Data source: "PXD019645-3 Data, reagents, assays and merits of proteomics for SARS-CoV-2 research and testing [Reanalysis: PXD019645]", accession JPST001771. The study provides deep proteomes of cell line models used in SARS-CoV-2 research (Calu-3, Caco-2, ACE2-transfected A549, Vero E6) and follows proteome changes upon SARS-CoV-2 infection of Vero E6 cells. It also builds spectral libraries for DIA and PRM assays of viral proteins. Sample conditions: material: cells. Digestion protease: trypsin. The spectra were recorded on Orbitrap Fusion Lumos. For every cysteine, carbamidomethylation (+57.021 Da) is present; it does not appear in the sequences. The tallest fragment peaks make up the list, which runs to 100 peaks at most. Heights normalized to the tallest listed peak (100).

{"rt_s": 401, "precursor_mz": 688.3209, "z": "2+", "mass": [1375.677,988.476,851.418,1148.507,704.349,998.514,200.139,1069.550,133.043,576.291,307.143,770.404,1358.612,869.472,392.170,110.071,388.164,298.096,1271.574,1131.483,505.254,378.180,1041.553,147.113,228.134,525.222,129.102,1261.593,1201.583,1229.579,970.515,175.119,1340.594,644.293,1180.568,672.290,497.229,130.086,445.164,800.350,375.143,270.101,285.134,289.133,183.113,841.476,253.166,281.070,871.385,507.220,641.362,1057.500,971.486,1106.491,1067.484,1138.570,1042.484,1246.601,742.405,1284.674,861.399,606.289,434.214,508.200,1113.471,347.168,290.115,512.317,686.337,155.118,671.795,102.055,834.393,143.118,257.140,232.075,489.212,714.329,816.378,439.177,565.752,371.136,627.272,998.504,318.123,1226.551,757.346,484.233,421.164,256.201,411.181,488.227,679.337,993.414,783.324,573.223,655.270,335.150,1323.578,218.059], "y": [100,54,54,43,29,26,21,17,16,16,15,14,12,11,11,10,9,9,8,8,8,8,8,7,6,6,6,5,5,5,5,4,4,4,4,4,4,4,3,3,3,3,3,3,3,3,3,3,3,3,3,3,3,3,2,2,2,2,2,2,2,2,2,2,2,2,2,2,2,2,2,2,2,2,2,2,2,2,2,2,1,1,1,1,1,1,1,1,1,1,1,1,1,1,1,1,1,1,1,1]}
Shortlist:
1) NLCHFQALGCR [firm]
Mods: only the fixed ones
Explained intensity: 51%
Observed mass: 1374.627 Da
Order not shown by the fragments: none
Peak annotations:
175.119: y1+
335.150: y2+
392.170: y3+
505.254: y4+
576.291: y5+
704.349: y6+
851.418: y7+
988.476: y8+
1148.507: y9+
1261.593: y10+
228.134: b2+
388.164: b3+
525.222: b4+
672.290: b5+
800.350: b6+
871.385: b7+
318.123: y2-NH3+
375.143: y3-NH3+
488.227: y4-NH3+
834.393: y7-NH3+
1131.483: y9-NH3+
371.136: b3-NH3+
508.200: b4-NH3+
655.270: b5-NH3+
783.324: b6-NH3+
200.139: a2+
497.229: a4+
644.293: a5+
218.059: int. GC
257.140: int. HF-CO
270.101: int. CH-CO
285.134: int. HF
298.096: int. CH
347.168: int. FQA
411.181: int. LCH
445.164: int. CHF
484.233: int. HFQA
573.223: int. CHFQ
110.071: imm. H
133.043: imm. C(cam)